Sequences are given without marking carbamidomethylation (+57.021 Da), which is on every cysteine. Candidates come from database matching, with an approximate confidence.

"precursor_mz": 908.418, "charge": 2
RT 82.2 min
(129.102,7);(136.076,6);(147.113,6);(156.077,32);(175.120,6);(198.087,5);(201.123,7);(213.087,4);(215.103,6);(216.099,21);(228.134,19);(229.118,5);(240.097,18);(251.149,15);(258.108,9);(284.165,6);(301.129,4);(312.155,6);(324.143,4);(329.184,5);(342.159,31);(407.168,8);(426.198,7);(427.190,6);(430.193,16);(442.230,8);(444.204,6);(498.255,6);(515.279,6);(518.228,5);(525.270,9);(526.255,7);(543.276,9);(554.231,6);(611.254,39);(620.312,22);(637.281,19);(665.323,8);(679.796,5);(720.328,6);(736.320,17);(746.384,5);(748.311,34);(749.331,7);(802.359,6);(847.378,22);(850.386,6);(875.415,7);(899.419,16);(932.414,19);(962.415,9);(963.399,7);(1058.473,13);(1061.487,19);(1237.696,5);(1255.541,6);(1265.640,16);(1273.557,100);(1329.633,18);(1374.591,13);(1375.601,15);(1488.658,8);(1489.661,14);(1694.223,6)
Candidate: VDINTPDVDVHGPDWH (confidence 99%)
Modified residues: none; Molecular formula: C80H114N22O27; Theoretical neutral mass: 1814.8224 Da; Explained intensity: 65%; Backbone bonds with an ion: 12 of 15; Protein: Neuroblast differentiation-associated protein AHNAK (AHNAK, Q09666); Location: 4762-4777; Observed mass: 1814.821 Da; Residues the ladder does not order: V1-D2, P6-D7, P13-D14
Marked peaks: y1 at 156.08, internal-NT-H2O at 198.09, internal-DI-CO at 201.12, internal-PD at 213.09, b2 at 215.10, internal-NT at 216.10, internal-IN at 228.13, internal-DI at 229.12, internal-PDV at 312.16, y2-H2O at 324.14, internal-INT at 329.18, y2 at 342.16, internal-HGPD at 407.17, b4 at 442.23, internal-DINT at 444.20, a5 at 515.28, b5-H2O at 525.27, b5-NH3 at 526.26, b5 at 543.28, y4 at 554.23, y5 at 611.25, y11++ at 637.28, y13-NH3++ at 736.32, y6 at 748.31, y7 at 847.38, y15-NH3++ at 850.39, precursor-H2O++ at 899.42, y8 at 962.42, y9 at 1061.49, y11-H2O at 1255.54, y11 at 1273.56, y12 at 1374.59, y12 isotope at 1375.60, y13 at 1488.66

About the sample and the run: The sample was taken from Homo sapiens. Spectra were acquired by HCD fragmentation.